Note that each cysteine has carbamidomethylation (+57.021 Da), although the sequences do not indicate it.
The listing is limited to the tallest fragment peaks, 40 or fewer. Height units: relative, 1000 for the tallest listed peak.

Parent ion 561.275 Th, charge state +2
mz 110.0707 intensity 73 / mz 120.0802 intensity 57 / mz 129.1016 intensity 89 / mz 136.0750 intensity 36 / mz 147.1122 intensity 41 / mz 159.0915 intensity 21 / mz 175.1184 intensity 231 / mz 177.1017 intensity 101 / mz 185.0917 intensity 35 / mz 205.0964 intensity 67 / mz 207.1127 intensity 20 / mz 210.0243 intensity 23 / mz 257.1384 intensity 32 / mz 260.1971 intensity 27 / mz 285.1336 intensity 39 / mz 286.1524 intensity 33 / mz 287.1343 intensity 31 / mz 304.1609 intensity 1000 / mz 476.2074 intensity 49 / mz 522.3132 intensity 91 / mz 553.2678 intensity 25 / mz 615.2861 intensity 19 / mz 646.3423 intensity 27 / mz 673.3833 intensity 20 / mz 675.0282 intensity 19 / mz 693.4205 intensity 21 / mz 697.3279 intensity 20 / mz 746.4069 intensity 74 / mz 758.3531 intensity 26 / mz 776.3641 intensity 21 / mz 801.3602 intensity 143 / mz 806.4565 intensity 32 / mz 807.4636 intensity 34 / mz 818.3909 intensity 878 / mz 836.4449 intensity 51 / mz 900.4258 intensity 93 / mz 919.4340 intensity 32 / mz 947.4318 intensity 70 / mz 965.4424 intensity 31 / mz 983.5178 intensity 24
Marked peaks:
175.12,y1
476.21,y4
205.10,b2
304.16,b3
646.34,b5
818.39,b7
947.43,b8
287.13,y2-NH3
615.29,y5-NH3
900.43,y7-NH3
286.15,b3-H2O
801.36,b7-NH3
177.10,a2
919.43,a8
120.08,immonium F
159.09,immonium W
Peptide: GFVWRGDER, 99%
Mods: none; Elemental formula: C50H72N16O14; Share of listed intensity explained: 76%; Source protein: OstA family protein (Fjoh_2592, A5FGP3); Position in protein: 481-489; Species: Flavobacterium johnsoniae; Measured neutral mass: 1120.535 Da

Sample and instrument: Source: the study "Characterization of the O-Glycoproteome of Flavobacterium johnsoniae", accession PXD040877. The sample was taken from Flavobacterium johnsoniae UW101. The sample: strain: UW101; extract: SDS-PAGE gel bands, trypsin digest. Digestion protease: trypsin. Acquired on Orbitrap Fusion Lumos.